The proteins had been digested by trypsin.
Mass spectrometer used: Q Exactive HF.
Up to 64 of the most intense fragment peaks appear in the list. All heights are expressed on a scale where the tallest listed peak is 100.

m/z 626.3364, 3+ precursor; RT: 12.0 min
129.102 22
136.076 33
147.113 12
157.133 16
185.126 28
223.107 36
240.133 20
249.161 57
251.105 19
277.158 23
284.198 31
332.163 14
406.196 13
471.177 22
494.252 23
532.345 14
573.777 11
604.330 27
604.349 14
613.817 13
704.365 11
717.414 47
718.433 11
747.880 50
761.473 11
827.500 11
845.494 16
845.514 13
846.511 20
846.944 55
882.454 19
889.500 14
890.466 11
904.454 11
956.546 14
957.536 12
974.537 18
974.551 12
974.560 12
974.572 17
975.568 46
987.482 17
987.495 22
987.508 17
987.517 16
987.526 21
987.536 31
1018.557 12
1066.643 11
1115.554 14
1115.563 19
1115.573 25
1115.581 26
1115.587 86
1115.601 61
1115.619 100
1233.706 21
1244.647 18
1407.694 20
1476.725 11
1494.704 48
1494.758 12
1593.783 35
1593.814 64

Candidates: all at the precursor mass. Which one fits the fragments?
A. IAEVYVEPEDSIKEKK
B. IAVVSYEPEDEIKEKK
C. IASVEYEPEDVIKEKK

B: IAVVSYEPEDEIKEKK.

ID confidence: 0.99
Ions assigned: y1-H2O+ = 129.102, imm. Y = 136.076, y1+ = 147.113, a2+ = 157.133, b2+ = 185.126, b3+ = 284.198, internal EPED = 471.177, y4+ = 532.345, y10-H2O++ = 613.817, y11++ = 704.365, y12++ = 747.880, y14++ = 846.944, y15++ = 882.454, y7+ = 889.500, y8+ = 1018.557, y9+ = 1115.601, y10+ = 1244.647, y11+ = 1407.694, y12-H2O+ = 1476.725, y12+ = 1494.758, y13+ = 1593.814